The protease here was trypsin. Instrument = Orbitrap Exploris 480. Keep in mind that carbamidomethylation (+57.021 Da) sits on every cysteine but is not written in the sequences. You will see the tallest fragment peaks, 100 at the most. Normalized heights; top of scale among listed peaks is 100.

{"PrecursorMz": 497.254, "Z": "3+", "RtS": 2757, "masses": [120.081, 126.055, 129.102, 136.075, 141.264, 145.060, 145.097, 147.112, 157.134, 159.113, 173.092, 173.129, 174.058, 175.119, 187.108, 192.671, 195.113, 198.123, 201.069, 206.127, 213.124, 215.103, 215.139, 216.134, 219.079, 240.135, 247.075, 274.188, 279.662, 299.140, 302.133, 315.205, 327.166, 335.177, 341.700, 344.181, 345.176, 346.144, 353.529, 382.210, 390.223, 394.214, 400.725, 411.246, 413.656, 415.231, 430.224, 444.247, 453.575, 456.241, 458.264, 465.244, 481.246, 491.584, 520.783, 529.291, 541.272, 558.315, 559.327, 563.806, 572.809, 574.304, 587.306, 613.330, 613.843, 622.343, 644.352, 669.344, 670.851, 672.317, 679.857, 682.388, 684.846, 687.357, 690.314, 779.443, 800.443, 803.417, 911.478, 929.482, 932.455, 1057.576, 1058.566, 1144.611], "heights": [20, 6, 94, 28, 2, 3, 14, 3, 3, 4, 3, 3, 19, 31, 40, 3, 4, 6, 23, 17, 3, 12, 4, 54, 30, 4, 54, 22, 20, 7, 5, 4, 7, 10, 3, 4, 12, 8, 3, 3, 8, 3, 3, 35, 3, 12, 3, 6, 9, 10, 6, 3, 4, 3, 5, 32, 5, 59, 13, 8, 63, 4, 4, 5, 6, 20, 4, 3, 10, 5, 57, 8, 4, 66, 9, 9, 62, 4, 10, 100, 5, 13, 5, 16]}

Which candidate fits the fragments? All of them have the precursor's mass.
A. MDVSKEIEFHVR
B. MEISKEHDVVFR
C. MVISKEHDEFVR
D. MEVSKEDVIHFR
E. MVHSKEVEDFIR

A. Count the b and y ions that match: 21 for A, 2 for B, 4 for C, 2 for D and 2 for E.

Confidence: near certain
Peak labels:
120.081  imm F
159.113  internal VS-28
175.119  y1
187.108  internal VS
198.123  internal SK-18
206.127  y3(2+)
215.103  internal DV
216.134  internal SK
219.079  a2
247.075  b2
274.188  y2
279.662  y4(2+)
302.133  internal DVS
315.205  internal VSK
327.166  internal SKE-18
335.177  y5-18(2+)
344.181  y5(2+)
345.176  internal SKE
346.144  b3
382.210  y9(3+)
400.725  y6(2+)
411.246  y3
415.231  y10(3+)
444.247  internal VSKE
453.575  y11(3+)
456.241  y7-18(2+)
458.264  internal SKEI
465.244  y7(2+)
491.584  prec-17(3+)
520.783  y8-17(2+)
529.291  y8(2+)
558.315  y4
563.806  y9-18(2+)
572.809  y9(2+)
622.343  y10(2+)
669.344  y5-18
670.851  y11-18(2+)
679.857  y11(2+)
687.357  y5
690.314  b6
800.443  y6
911.478  y7-18
929.482  y7
1057.576  y8
1144.611  y9